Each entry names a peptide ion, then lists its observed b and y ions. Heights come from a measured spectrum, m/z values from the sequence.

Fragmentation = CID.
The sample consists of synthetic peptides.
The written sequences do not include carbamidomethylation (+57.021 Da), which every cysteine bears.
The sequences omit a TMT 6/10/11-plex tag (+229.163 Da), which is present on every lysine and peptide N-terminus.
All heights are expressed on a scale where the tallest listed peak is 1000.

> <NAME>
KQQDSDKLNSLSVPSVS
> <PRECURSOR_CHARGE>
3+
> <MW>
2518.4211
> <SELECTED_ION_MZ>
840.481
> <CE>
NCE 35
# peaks
1561.864;23 [y13], 1359.804;23 [y11], 1160.631;46 [b6], 1158.162;34 [b15^2+], 1066.120;1000 [b13^2+]
1016.586;253 [b12^2+], 1002.547;11 [y10], 973.070;230 [b11^2+], 958.572;57 [b4], 916.528;57 [b10^2+]
873.012;92 [b9^2+], 815.990;23 [b8^2+], 775.420;11 [y8], 759.448;23 [b7^2+], 737.919;23 [y12^2+]
587.428;11 [b1], 580.819;149 [b6^2+], 488.271;11 [y5], 479.790;57 [b4^2+], 389.203;230 [y4]

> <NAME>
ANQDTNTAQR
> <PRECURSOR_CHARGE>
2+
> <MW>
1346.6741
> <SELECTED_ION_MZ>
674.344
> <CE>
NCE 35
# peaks
1173.570;190 [b9], 1047.481;120 [y9], 1045.511;180 [b8], 974.474;80 [b7], 933.438;40 [y8]
873.426;110 [b6], 805.380;80 [y7], 759.383;60 [b5], 690.353;930 [y6], 658.336;1000 [b4]
589.305;50 [y5], 543.309;60 [b3], 475.262;20 [y4], 415.250;50 [b2], 374.215;10 [y3]
303.178;10 [y2], 301.207;60 [b1]

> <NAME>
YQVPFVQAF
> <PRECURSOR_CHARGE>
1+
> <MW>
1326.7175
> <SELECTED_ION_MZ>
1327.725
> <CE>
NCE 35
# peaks
1162.646;540 [b8], 1091.609;660 [b7], 963.550;710 [b6], 935.499;200 [y8], 864.482;360 [b5]
807.440;40 [y7], 717.413;40 [b4], 708.372;150 [y6], 620.361;1000 [b3], 521.292;560 [b2]
393.234;70 [b1]

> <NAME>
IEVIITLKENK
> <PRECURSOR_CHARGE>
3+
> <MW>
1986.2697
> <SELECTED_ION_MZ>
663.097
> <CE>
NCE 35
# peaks
1303.835;50 [y7], 1190.751;100 [y6], 1089.703;50 [y5], 976.619;125 [y4], 898.581;125 [b6]
823.019;1000 [y10^2+], 806.508;300 [b10^2+], 797.533;250 [b5], 758.497;375 [y9^2+], 749.486;275 [b9^2+]
708.963;275 [y8^2+], 684.449;550 [b4], 652.421;275 [y7^2+], 619.361;250 [y3], 595.879;300 [y6^2+]
571.365;300 [b3], 545.355;200 [y5^2+], 490.319;325 [y2], 488.813;225 [y4^2+], 472.297;425 [b2]
376.276;175 [y1], 343.254;225 [b1]